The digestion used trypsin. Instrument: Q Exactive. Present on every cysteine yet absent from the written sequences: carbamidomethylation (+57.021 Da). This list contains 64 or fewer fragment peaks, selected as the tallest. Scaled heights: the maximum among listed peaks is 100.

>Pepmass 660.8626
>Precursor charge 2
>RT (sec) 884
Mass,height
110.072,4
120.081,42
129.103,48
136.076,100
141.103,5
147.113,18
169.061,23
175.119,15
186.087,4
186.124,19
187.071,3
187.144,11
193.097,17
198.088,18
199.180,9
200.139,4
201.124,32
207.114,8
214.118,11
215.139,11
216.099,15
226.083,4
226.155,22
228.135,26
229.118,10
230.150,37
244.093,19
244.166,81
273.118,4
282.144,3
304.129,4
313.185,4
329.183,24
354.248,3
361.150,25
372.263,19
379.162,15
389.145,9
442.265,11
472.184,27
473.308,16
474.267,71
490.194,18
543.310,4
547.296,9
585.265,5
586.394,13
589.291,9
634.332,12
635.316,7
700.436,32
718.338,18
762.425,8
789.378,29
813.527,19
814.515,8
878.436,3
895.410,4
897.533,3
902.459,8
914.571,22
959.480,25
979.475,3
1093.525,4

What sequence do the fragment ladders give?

Taking the precursor at m/z 660.8626 with its charge of 2+, we get a neutral mass of 1319.711 Da.

Beginning at water plus a proton (19.018), read the y ions from the C-terminus:
y1 147.113: +128.095 = K
y2 244.166: +97.053 = P
y3 372.263: +128.097 = K
y4 473.308: +101.045 = T
y5 586.394: +113.086 = L/I
y6 700.436: +114.042 = N
y7 813.527: +113.091 = L/I
y8 914.571: +101.044 = T
The whole peptide (MH+) lies 406.15 above the last y ion, matching a gap, left open

b-ion ladder, read starting at the N-terminus, from a single proton (1.007):
b? 187.071: +186.064 = perhaps W, or A + D, or E + G (order unknown)
b? 244.093: +57.022 = G

Between the cleavages of b 244.093 and y 914.571, by the precursor mass: 163.06 = Y

From these steps alone: (186.064 Da)GYTLNLTKPK. L is written for L/I.

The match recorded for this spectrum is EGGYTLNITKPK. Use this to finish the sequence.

- EG: calculated 186.064, observed 186.064
Total: 1319.709 Da calculated, 1319.711 Da from the precursor.

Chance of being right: 99%
Fragment ions: 129.103 = y1-H2O+, 136.076 = Imm-Y, 147.113 = y1+, 169.061 = b2-H2O+, 187.071 = b2+, 216.099 = a3+, 226.083 = b3-H2O+, 226.155 = y2-H2O+, 244.093 = b3+, 244.166 = y2+, 329.183 = int TLN, 354.248 = y3-H2O+, 372.263 = y3+, 379.162 = int GGYT, 389.145 = b4-H2O+, 442.265 = int TLNI, 473.308 = y4+, 490.194 = b5-H2O+, 586.394 = y5+, 700.436 = y6+, 813.527 = y7+, 897.533 = y8-NH3+, 914.571 = y8+